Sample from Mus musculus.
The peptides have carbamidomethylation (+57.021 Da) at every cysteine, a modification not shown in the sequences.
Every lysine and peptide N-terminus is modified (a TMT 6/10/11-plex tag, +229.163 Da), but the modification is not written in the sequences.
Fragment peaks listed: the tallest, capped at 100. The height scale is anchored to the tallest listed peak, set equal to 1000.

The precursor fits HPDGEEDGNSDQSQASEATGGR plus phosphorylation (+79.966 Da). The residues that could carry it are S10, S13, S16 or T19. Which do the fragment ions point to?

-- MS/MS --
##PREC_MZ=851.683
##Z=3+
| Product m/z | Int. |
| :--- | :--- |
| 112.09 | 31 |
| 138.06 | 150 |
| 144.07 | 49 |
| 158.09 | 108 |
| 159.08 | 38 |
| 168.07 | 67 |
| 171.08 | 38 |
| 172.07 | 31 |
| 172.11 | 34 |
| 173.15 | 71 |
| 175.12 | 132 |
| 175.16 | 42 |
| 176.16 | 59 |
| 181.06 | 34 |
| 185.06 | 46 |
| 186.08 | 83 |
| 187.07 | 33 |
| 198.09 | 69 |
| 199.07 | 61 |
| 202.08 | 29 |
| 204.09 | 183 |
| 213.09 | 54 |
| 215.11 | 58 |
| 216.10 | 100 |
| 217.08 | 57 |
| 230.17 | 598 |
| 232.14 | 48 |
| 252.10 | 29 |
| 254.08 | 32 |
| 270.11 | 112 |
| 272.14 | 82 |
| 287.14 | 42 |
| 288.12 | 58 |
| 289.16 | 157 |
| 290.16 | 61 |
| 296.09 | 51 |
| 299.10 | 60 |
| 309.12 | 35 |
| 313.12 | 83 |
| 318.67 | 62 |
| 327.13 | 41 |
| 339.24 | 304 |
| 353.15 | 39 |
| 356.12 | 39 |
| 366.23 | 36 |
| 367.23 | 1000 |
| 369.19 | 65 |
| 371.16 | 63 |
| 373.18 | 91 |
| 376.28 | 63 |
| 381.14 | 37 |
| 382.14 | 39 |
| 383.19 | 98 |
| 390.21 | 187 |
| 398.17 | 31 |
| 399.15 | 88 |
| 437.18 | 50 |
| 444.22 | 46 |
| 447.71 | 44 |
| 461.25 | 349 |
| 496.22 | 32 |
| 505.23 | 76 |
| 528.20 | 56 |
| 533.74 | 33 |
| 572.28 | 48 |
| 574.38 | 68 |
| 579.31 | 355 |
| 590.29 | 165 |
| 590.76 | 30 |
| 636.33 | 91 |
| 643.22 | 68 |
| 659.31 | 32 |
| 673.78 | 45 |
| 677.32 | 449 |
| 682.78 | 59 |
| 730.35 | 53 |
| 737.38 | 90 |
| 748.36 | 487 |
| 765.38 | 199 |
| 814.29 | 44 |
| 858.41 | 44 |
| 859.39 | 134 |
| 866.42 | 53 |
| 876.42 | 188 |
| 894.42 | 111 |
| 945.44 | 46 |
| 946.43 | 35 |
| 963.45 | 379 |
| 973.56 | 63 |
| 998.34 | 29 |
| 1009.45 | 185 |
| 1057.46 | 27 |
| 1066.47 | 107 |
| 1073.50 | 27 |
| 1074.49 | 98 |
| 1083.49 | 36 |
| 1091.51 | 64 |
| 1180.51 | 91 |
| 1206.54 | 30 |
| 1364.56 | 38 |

S10 fits y10 at 963.45, y11 at 1091.51 and y12 at 1206.54; the alternative, S13, fails to. Checked against y7 at 677.32, y8 at 748.36 and y10 at 963.45: S10 fits, no fit for S16. The ions y7 at 677.32, y8 at 748.36 and y10 at 963.45 fit S10 and not T19. Site assignment: S10 (HPDGEEDGNS(ph)DQSQASEATGGR).

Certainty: confident, 99%
Annotated peaks: Imm-R-NH3 at 112.09, y1-NH3 at 158.09, int(AS) at 159.08, int(GN) at 172.07, y1 at 175.12, int(GE) at 187.07, int(QS-H2O) at 198.09, int(SE-H2O) at 199.07, int(PD) at 213.09, y2-NH3 at 215.11, int(QS) at 216.10, int(SE) at 217.08, intact tag at 230.17, y2 at 232.14, int(PDG) at 270.11, y3-NH3 at 272.14, y6-NH3^2 at 287.14, int(ASE) at 288.12, y3 at 289.16, b3^2 at 290.16, b4^2 at 318.67, a1 at 339.24, b1 at 367.23, y4-NH3 at 373.18, b5^2 at 383.19, y4 at 390.21, int(PDGE) at 399.15, y5-NH3 at 444.22, b6^2 at 447.71, y5 at 461.25, b7-H2O^2 at 496.22, b7^2 at 505.23, int(PDGEE) at 528.20, b8^2 at 533.74, y6-H2O at 572.28, b3 at 579.31, y6 at 590.29, b9^2 at 590.76, b4 at 636.33, int(PDGEED) at 643.22, y7-H2O at 659.31, y7 at 677.32, b11-H3PO4^2 at 682.78, y8-H2O at 730.35, a5 at 737.38, y8 at 748.36, b5 at 765.38, y9-H2O at 858.41, y9-NH3 at 859.39, a6 at 866.42, y9 at 876.42, b6 at 894.42, y10-H2O at 945.44, y10-NH3 at 946.43, y10 at 963.45, b7 at 1009.45, b8 at 1066.47, y11-H2O at 1073.50, y11-NH3 at 1074.49, y11 at 1091.51, b9 at 1180.51, y12 at 1206.54, b11-H3PO4 at 1364.56